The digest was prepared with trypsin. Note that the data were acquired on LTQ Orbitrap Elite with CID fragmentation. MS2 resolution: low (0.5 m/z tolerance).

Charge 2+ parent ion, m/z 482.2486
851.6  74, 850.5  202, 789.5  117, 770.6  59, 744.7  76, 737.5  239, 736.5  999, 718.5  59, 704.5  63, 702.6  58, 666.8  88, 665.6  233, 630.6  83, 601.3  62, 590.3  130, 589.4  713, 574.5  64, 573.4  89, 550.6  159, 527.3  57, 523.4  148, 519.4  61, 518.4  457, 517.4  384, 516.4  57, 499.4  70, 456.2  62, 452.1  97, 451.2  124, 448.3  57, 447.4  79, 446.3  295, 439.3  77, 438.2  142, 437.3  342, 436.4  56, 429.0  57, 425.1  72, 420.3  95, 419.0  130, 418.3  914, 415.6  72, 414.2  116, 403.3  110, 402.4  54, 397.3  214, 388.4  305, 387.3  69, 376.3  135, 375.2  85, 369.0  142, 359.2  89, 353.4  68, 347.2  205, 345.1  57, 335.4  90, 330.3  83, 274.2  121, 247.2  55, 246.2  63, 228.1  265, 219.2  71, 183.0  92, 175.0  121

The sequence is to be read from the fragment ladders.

Neutral mass 962.483 Da (precursor m/z 482.2486, 2+).

The y series goes from the C-terminus, and its starting value is water plus a proton (19.018):
y2 274.2: +255.2 = a gap that could be R + V
y3 403.3: +129.1 = E
y4 518.4: +115.1 = D
y5 589.4: +71.0 = A
y6 736.5: +147.1 = F
From: last y ion; to: whole peptide (MH+); difference: 227.0 = a gap that could be A + R, or K/Q + V, or L/I + N

The b series goes from the N-terminus, and its starting value is a proton (1.007):
b? 228.1: +227.1 = a gap that could be A + R, or K/Q + V, or L/I + N
b? 375.2: +147.1 = F
b? 446.3: +71.1 = A
b? 789.5: +343.2 = a gap, left open
(MH+ - H2O) less the final b ion: 156.0 = R

b 789.5 plus y 274.2 differs from the neutral mass plus two protons by 99.2 = V

These singly charged ions give only part of the sequence: <227.1>FADEVR.

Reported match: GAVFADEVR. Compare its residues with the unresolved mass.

GAV accounts for the 227.1 gap (calc. 227.127).
The whole peptide comes to 962.482 Da, against 962.483 measured.

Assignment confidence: 99%
Annotated peaks:
m/z 228.1: b3+
m/z 274.2: y2+
m/z 369.0: y6++
m/z 375.2: b4+
m/z 403.3: y3+
m/z 418.3: y7++
m/z 446.3: b5+
m/z 447.4: b5+ iso1
m/z 518.4: y4+
m/z 519.4: y4+ iso1
m/z 589.4: y5+
m/z 590.3: y5+ iso1
m/z 718.5: y6-H2O+
m/z 736.5: y6+
m/z 737.5: y6+ iso1
m/z 789.5: b8+